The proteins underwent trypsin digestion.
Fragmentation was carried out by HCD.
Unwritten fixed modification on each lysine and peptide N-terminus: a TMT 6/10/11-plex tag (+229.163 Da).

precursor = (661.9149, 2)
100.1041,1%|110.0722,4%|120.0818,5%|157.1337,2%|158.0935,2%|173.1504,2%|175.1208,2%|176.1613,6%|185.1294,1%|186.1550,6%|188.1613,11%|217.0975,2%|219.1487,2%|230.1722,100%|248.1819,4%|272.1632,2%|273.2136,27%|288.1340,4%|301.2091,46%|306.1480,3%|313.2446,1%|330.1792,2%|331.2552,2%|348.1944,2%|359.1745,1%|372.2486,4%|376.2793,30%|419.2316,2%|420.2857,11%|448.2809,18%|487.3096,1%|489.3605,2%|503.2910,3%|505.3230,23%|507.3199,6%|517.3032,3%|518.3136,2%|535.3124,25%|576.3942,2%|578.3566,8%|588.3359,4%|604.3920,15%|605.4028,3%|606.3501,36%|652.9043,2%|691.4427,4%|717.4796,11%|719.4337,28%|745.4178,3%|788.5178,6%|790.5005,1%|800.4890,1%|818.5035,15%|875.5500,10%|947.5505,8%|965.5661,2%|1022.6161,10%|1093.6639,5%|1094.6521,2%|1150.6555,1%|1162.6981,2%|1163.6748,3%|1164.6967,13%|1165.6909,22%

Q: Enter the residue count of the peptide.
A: The peptide has 8 residues.

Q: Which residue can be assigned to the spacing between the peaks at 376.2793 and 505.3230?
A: A residue mass of 129.0426, that of glutamate (E), matches the observed gap of 129.0437.

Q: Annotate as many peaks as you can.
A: 120.0818 = immonium F; 157.1337 = int(AL-CO); 185.1294 = int(AL); 230.1722 = intact tag; 272.1632 = int(SAL); 273.2136 = a1; 301.2091 = b1; 306.1480 = int(FSA); 376.2793 = y1; 419.2316 = int(FSAL); 420.2857 = a2; 448.2809 = b2; 487.3096 = y2-H2O; 505.3230 = y2; 507.3199 = a3; 517.3032 = b3-H2O; 535.3124 = b3; 578.3566 = a4; 588.3359 = b4-H2O; 604.3920 = y3; 606.3501 = b4; 652.9043 = prec-H2O(2+); 691.4427 = a5; 717.4796 = y4; 719.4337 = b5; 788.5178 = y5; 800.4890 = b6-H2O; 818.5035 = b6; 875.5500 = y6; 947.5505 = b7; 1022.6161 = y7

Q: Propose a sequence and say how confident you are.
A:
  AFSALVEK | secure

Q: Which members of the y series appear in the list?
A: y1, y2, y3, y4, y5, y6 and y7.

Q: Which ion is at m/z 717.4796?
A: Ion: y4. m/z: 717.4796. Corresponds to the last 4 residues (LVEK), charge 1+.

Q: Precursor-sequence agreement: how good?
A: The error is +10.7 ppm relative to the theoretical m/z of 661.9078.

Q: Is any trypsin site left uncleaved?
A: Count: 0.